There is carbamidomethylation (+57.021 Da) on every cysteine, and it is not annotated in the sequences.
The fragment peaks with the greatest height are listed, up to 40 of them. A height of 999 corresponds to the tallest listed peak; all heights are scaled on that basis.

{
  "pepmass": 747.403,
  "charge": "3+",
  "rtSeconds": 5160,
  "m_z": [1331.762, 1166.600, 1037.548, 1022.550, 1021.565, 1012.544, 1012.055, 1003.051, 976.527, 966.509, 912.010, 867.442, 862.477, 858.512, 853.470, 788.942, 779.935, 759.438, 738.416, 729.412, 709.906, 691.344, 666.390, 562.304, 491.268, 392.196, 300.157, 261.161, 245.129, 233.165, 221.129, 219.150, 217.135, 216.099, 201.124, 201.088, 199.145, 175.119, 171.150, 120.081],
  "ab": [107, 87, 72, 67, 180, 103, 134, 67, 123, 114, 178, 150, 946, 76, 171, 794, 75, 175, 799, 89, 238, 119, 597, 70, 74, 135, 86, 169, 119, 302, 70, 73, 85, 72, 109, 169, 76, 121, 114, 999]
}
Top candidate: VVIDVLSSIVSALHDDSSEVR
Confidence: 60%
Also possible: -
Peaks accounted for: 171.150 = a2; 175.119 = y1; 199.145 = b2

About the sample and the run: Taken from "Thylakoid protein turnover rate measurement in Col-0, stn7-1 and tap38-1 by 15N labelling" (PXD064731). The sample was taken from Arabidopsis thaliana. Sample details: strain: Col-0; genotype: wild type; treatment: 15N metabolic labelling. The proteins underwent trypsin digestion. For these measurements the instrument was Orbitrap Exploris 240 and fragmentation was done by HCD.